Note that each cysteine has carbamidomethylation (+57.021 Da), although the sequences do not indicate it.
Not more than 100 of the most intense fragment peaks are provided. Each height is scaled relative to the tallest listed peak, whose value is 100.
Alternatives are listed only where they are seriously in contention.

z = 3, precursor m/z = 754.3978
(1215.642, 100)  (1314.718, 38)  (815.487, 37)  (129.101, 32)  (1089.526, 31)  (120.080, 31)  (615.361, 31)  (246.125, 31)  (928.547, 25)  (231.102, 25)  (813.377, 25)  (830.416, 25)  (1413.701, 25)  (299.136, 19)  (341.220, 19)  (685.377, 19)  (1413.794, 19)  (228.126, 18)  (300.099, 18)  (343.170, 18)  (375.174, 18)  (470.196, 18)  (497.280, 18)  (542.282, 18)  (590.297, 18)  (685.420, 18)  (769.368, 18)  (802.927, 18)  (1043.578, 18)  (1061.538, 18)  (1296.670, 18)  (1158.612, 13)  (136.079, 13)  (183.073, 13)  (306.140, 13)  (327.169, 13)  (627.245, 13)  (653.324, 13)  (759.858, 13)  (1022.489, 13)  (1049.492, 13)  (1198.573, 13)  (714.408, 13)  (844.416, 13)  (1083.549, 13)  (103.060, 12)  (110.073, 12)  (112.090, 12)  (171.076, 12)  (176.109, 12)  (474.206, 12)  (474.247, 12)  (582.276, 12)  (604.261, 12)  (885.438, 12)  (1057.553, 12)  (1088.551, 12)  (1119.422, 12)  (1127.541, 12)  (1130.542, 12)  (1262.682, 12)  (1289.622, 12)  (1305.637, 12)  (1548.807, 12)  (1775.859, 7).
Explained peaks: {"y5": 615.36, "y7 +TV": 815.49, "y8 +L": 928.55, "y9 +D": 1043.58, "y10 +D": 1158.61, "y11 +G": 1215.64, "y12 +V": 1314.72, "y13 +V": 1413.79, "y20^2": 1057.55, "b3 +FTG": 306.14, "y4-NH3": 497.28, "y12-H2O": 1296.67, "b4-H2O": 375.17, "b8-H2O": 830.42, "int IQV": 341.22, "imm F": 120.08}
Candidate: FTGSVDIQVVGDDLTVTNPKR (0.99)
Modifications: none
Formula: C98H161N27O34
Theoretical neutral mass: 2260.1699 Da
Intensity explained: 36%
Bond coverage: 10 of 20
Order not fixed by the main ion series: T2-G3, S4-Q8, T15-V16, T17-R21

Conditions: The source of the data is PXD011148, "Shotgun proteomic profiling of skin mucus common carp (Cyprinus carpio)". The specimen is from Cyprinus carpio. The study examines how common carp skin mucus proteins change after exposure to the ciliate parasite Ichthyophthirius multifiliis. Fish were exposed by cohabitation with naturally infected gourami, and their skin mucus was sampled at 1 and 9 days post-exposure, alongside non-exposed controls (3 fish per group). Experimental condition: material: skin mucus; treatment: Ichthyophthirius multifiliis exposure by cohabitation; time: 1 day post-exposure; group: exposed 1 day. The sample was digested using trypsin. Tandem mass spectra were obtained on TripleTOF 5600.